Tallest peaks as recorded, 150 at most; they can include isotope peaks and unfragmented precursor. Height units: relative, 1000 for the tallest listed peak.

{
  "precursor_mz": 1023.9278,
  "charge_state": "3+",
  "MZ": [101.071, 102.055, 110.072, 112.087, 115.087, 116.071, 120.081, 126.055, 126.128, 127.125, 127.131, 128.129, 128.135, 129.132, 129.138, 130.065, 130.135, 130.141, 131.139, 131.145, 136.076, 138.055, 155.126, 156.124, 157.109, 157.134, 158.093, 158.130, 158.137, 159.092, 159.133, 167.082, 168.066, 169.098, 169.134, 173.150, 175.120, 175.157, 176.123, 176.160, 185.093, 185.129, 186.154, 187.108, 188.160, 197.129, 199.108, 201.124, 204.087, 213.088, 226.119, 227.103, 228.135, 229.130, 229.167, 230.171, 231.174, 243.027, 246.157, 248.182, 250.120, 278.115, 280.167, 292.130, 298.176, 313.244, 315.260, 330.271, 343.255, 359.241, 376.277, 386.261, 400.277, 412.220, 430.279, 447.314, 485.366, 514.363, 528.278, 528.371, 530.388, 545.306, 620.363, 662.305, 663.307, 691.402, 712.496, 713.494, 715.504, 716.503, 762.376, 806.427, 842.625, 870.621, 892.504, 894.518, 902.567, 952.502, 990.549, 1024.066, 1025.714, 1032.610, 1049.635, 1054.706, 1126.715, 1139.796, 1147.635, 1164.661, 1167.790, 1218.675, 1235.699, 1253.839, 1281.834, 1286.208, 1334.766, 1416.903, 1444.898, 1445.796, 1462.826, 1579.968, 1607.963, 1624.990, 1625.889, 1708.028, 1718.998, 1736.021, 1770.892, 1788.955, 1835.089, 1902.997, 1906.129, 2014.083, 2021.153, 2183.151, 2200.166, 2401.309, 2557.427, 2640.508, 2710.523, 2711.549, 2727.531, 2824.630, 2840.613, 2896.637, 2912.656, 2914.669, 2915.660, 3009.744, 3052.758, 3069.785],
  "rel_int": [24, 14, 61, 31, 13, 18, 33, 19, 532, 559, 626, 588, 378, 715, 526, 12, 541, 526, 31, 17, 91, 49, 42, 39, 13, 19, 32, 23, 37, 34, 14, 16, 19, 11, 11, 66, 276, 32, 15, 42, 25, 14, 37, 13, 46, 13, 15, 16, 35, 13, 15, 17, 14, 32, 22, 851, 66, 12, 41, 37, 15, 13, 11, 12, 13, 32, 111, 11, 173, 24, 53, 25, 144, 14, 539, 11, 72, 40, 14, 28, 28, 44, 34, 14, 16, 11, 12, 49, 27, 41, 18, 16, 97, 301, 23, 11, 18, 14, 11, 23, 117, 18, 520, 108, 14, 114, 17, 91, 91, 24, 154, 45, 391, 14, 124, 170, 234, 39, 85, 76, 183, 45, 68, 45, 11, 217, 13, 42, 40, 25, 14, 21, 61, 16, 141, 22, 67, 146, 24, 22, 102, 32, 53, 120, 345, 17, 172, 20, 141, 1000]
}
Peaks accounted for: 175.12 y1, 246.16 y2, 359.24 y3, 430.28 y4, 545.31 y5, 902.57 y6, 1049.64 y7, 1164.66 y8, 1235.70 y9, 1334.77 y10, 1462.83 y11, 1625.89 y12, 1788.96 y13, 1903.00 y14, 2200.17 y17, 2557.43 y18, 2727.53 y20, 343.26 b1, 400.28 b2, 870.62 b4, 1054.71 b6, 1167.79 b7, 1281.83 b8, 1444.90 b9, 1607.96 b10, 1736.02 b11, 1835.09 b12, 1906.13 b13, 2021.15 b14, 2640.51 b17, 2824.63 b19, 157.11 y1-H2O, 158.09 y1-NH3, 229.13 y2-NH3, 528.28 y5-NH3, 1032.61 y7-NH3, 1147.64 y8-NH3, 1218.68 y9-NH3, 1445.80 y11-NH3, 2183.15 y17-NH3, 2710.52 y20-NH3, 1719.00 b11-NH3, 315.26 a1, 485.37 a3, 842.63 a4, 1139.80 a7, 1253.84 a8, 1416.90 a9, 1579.97 a10, 1708.03 a11, 3069.79 p, 157.13 int(AL-CO), 167.08 int(PS-H2O), 185.09 int(PS), 185.13 int(AL), 201.12 int(SI), 228.14 int(IN), 250.12 int(NY-CO), 278.12 int(NY), 280.17 int(PSI-H2O), 292.13 int(YQ), 298.18 int(PSI), 412.22 int(PSIN), 528.37 int(GIK[TMT6plex]), 620.36 int(DFK[TMT6plex]), 691.40 int(ADFK[TMT6plex]), 101.07 imm Q, 112.09 imm R-NH3, 120.08 imm F, 136.08 imm Y, 230.17 intact tag, 126.13 tag reporter, 127.13 tag reporter, 127.13 tag reporter, 128.13 tag reporter, 128.14 tag reporter, 129.13 tag reporter, 129.14 tag reporter, 130.14 tag reporter, 130.14 tag reporter, 131.14 tag reporter, 131.15 tag reporter, 176.12 y1 iso1, 231.17 intact tag iso1, 2711.55 y20-NH3 iso1
Best candidate: [TMT6plex]-LGIK[TMT6plex]PSINYYQVADFK[TMT6plex]DALAR - 0.99
PTMs: a TMT 6/10/11-plex tag on the N-terminus, a TMT 6/10/11-plex tag on K4 and a TMT 6/10/11-plex tag on K16
Elemental formula: C134[13C]12H232N31[15N]3O37
Monoisotopic mass: 3068.7631 Da
Intensity explained: 84%
Backbone bonds with an ion: 19 of 20
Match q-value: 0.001
From protein: Ribonuclease T2 (RNASET2, O00584)
Protein's organism: Homo sapiens
Order not fixed by the main ion series: P5-S6

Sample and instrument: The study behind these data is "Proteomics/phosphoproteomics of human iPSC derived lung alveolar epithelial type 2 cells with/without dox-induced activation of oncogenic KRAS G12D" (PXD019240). Source species: Homo sapiens. The sample: strain: iPSC line with NKX2-1 GFP and SFTPC tdTomato reporters; material: iPSC-derived alveolar epithelial type 2 cells; genotype: doxycycline-inducible KRAS G12D in AAVS1; extract: whole proteome; tmt mix: doxycycline vs vehicle. Protein cleavage by trypsin. Analysis was carried out on Q Exactive HF-X. Where isotope peaks gave a fragment's charge, it was converted to its singly charged m/z.